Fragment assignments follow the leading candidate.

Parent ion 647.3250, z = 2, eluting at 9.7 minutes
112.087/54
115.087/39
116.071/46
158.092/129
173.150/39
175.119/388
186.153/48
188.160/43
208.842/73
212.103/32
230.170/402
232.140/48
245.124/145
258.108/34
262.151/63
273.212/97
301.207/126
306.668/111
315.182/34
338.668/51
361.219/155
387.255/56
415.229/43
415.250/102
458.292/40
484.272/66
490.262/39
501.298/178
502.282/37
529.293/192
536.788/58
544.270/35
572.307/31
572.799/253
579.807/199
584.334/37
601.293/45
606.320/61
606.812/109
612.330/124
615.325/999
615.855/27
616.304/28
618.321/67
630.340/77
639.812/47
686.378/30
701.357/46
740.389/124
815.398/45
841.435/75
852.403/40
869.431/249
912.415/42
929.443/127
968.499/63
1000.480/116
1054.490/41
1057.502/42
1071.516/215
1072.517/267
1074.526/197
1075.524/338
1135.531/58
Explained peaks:
- y1, 175.119
- y2, 262.151
- y3, 361.219
- y4, 490.262
- y5, 618.321
- b1, 301.207
- b2, 415.250
- b3, 529.293
- y1-NH3, 158.092
- y2-NH3, 245.124
- y5-NH3, 601.293
- y6-CH4SO, 701.357
- y7-CH4SO, 815.398
- y8-CH4SO, 929.443
- b4-CH4SO, 612.330
- b5-CH4SO, 740.389
- b6-CH4SO, 869.431
- b7-CH4SO, 968.499
- a1, 273.212
- a2, 387.255
- a3, 501.298
- prec-CH4SO++, 615.325
- Imm-R-NH3, 112.087
- cleaved tag, 230.170
First choice: (tmt)-ANNM(ox)QEVSR [0.99]
PTMs: a TMT 6/10/11-plex tag on the N-terminus and oxidation on M4; Formula: C48[13C]4H89N16[15N]O19S; Mass error: +0.7 ppm; Bonds covered: 8 of 8; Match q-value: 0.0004; From protein: Mitochondrial disaggregase (CLPB, Q9H078); Position in protein: 144-152

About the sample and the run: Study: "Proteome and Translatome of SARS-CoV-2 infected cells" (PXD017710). Sample from Homo sapiens. Proteolysis: trypsin. Run on Q Exactive HF, fragmented with HCD.